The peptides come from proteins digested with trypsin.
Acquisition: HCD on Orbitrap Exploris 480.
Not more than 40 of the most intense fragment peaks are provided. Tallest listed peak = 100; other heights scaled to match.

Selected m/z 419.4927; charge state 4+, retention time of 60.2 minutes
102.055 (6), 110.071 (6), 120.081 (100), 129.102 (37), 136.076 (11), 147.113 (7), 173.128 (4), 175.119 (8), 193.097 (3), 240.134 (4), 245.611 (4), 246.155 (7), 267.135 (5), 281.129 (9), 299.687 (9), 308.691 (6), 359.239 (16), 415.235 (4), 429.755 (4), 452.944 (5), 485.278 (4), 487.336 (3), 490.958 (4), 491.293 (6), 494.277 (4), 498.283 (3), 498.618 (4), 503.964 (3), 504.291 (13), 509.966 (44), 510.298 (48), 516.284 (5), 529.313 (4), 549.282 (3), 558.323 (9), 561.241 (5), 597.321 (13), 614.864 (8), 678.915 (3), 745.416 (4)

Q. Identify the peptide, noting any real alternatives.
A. FGNKLKEIEEKLAR, probability 0.99

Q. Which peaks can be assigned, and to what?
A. immonium F at 120.081; y13+++ isotope at 510.298; y13+++ at 509.966; y3 at 359.239; y5-H2O++ at 299.687; y9++ at 558.323; y1 at 175.119; y10++ at 614.864; y2 at 246.155; y12+++ isotope at 491.293; y5++ at 308.691; immonium E at 102.055; y11+++ at 452.944; y8++ at 494.277; y12+++ at 490.958; prec-NH3++++ at 415.235; y7++ at 429.755; y6 at 745.416; y4 at 487.336; y11++ at 678.915

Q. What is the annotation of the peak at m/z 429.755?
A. Assignment for m/z 429.755: y7++, i.e. the last 7 residues (IEEKLAR), charge 2+.

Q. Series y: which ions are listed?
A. y1, y2, y3, y4, y5, y6, y7, y8, y9, y10, y11, y12 and y13.